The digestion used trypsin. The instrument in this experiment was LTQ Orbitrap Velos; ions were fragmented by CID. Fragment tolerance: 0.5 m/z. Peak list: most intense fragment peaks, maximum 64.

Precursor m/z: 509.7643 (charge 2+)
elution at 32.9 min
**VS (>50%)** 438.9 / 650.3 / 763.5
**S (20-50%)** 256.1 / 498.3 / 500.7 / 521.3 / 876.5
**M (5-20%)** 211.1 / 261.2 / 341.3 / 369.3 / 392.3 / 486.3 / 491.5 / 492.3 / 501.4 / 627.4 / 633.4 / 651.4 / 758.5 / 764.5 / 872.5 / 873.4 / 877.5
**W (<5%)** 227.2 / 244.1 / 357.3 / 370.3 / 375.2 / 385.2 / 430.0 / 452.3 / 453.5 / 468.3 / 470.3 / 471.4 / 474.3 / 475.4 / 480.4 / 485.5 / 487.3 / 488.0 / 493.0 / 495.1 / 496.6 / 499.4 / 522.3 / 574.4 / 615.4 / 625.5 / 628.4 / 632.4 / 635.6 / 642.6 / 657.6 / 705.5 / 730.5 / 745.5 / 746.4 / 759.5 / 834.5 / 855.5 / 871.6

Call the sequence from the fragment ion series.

The neutral mass is 1017.514 Da for the 2+ precursor at m/z 509.7643.

y ladder as read from the C-terminus, with water plus a proton (19.018) as the base:
y2 261.2: +242.2 = a gap consistent with E + L/I, or K/Q + N
y3 392.3: +131.1 = M
y4 521.3: +129.0 = E
y5 650.3: +129.0 = E
y6 763.5: +113.2 = L/I
y7 876.5: +113.0 = L/I
Intact peptide (MH+) less the final y ion: 142.0 = possibly A + A

Reading from the N-terminal end, the b series starts at a proton (1.007):
b ion 256.1: +255.1 = a gap consistent with R + V
b ion 369.3: +113.2 = L/I
b ion 498.3: +129.0 = E
b ion 627.4: +129.1 = E
b ion 758.5: +131.1 = M
b ion 872.5: +114.0 = N
From the last b ion up to MH+ less water: 128.0 = K/Q

Reading, N- to C-terminus: {142.0}LLEEMN(K/Q) (unresolved stretches are given as masses). L stands for leucine or isoleucine, which have the same mass.

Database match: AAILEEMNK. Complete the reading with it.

AA weighs 142.074, for the gap of 142.0.
The whole peptide comes to 1017.516 Da, against 1017.514 measured.

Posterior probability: 99%
Marked peaks: 261.2 y2, 392.3 y3, 521.3 y4, 650.3 y5, 763.5 y6, 876.5 y7, 438.9 y7++, 474.3 y8++, 256.1 b3, 369.3 b4, 498.3 b5, 627.4 b6, 758.5 b7, 872.5 b8, 244.1 y2-NH3, 375.2 y3-NH3, 632.4 y5-H2O, 746.4 y6-NH3, 480.4 b5-H2O, 855.5 b8-NH3, 341.3 a4, 730.5 a7, 500.7 parent-H2O++, 370.3 b4 isotope, 499.4 b5 isotope, 522.3 y4 isotope, 628.4 b6 isotope, 651.4 y5 isotope, 759.5 b7 isotope, 764.5 y6 isotope, 877.5 y7 isotope